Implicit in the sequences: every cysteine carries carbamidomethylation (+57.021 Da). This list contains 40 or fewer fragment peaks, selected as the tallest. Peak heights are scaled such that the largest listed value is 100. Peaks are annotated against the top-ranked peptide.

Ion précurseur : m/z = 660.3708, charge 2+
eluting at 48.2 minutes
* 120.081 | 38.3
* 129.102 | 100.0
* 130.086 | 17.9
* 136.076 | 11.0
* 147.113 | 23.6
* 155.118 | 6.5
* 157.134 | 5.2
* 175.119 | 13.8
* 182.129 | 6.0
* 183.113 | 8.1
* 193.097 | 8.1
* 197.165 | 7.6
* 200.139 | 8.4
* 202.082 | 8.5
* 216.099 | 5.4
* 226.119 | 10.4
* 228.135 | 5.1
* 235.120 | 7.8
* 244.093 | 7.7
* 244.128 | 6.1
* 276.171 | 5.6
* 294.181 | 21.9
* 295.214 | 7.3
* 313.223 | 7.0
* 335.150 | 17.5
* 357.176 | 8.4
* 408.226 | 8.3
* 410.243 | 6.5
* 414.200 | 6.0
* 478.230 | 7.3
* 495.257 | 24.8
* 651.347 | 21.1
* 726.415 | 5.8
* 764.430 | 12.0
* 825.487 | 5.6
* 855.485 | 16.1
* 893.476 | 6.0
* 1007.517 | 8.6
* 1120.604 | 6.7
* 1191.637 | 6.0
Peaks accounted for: 147.113 y1; 294.181 y2; 408.226 y3; 495.257 y4; 651.347 y6; 764.430 y7; 893.476 y8; 1007.517 y9; 1120.604 y10; 1191.637 y11; 200.139 b2; 313.223 b3; 726.415 b7; 825.487 b8; 129.102 y1-H2O; 130.086 y1-NH3; 276.171 y2-H2O; 478.230 y4-NH3; 182.129 b2-H2O; 183.113 b2-NH3; 295.214 b3-H2O; 410.243 b4-NH3; 202.082 SN internal; 216.099 NE-CO internal; 226.119 GVS-H2O internal; 228.135 LN internal; 244.093 NE internal; 244.128 GVS internal; 357.176 LNE internal; 414.200 NELG internal; 120.081 imm F
Peptide call: KALNELGVSNFK (prob. 0.99)
Modifications: none
Calculated monoisotopic mass: 1318.7245 Da
Mass error: +1.9 ppm
Explained intensity: 82%
Bond coverage: 11 of 11
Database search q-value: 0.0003
From protein: Histidine--tRNA ligase (hisS, P60920)
Protein's organism: Treponema denticola

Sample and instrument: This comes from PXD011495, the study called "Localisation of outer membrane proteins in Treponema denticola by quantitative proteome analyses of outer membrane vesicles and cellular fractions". Biological source: Treponema denticola ATCC 35405. Experimental condition: strain: ATCC 35405. The peptides result from digestion with trypsin. Peptides were fragmented with HCD and the spectra were recorded on Q Exactive.